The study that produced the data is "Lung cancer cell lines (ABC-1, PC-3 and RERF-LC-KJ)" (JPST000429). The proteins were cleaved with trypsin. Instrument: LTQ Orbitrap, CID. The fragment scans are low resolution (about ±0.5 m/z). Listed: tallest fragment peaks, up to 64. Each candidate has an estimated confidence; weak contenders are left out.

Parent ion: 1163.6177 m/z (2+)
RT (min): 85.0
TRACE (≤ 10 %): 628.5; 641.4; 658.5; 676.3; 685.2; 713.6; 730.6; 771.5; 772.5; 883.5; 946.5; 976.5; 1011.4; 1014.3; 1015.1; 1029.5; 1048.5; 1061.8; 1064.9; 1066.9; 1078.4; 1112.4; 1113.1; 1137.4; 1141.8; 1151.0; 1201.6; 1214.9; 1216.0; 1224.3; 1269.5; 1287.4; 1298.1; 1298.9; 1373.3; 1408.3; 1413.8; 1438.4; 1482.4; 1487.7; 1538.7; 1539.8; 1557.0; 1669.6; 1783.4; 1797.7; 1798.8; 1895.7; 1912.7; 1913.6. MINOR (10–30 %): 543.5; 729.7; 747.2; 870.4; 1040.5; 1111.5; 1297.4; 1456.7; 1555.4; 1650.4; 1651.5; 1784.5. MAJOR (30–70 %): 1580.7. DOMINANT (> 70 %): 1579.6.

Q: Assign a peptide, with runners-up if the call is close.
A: {"LGETQFAPGQWAGIVLDEPIGK": 0.99}

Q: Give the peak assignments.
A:
y5	543.5
y8	870.4
y10	1040.5
y11	1111.5
y12	1297.4
y15	1579.6
y17	1797.7
y20^2+	1078.4
b6	676.3
b7	747.2
b10	1029.5
b14	1456.7
b15	1555.4
b18	1912.7
b10-H2O	1011.4
b12-NH3	1269.5
b15-NH3	1538.7
b18-NH3	1895.7
y16 or b16-H2O	1650.4
y11 iso1	1112.4
b15-NH3 iso1	1539.8
y15 iso1	1580.7
y17 iso1	1798.8
b18 iso1	1913.6

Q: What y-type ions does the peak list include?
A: y5, y8, y10, y11, y12, y15, y17 and y20.